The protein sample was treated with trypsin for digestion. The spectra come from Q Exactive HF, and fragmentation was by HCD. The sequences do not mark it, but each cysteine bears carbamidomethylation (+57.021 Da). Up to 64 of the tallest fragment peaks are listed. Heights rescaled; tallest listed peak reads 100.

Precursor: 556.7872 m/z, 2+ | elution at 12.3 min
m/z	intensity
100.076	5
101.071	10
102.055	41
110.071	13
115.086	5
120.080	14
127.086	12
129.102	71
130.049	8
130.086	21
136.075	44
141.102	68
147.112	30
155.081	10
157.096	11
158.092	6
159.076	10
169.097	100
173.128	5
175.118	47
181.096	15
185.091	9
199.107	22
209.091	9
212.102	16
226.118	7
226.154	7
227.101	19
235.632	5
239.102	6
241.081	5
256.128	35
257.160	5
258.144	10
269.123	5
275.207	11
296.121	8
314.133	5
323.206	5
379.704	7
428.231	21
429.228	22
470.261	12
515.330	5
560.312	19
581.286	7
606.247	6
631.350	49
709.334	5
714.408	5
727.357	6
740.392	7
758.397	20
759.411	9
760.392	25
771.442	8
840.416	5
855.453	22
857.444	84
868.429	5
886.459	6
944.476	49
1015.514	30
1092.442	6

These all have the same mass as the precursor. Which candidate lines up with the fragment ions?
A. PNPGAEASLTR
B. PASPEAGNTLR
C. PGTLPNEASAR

Candidate B, PASPEAGNTLR. How many b and y ions match? 3 for A, 10 for B and 6 for C.

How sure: near certain
Matched peaks: 169.097 -> b2, 857.444 -> y8, 141.102 -> a2, 631.350 -> y6, 944.476 -> y9, 175.118 -> y1, 102.055 -> imm. E, 256.128 -> b3, 1015.514 -> y10, 760.392 -> y7, 429.228 -> y8++, 199.107 -> internal-PE-CO, 227.101 -> internal-PE, 560.312 -> y5, 157.096 -> internal-SP-CO, 159.076 -> internal-AS, 185.091 -> internal-SP, 209.091 -> internal-PE-H2O, 296.121 -> internal-SPE-H2O, 158.092 -> y1-NH3, 314.133 -> internal-SPE, 840.416 -> y8-NH3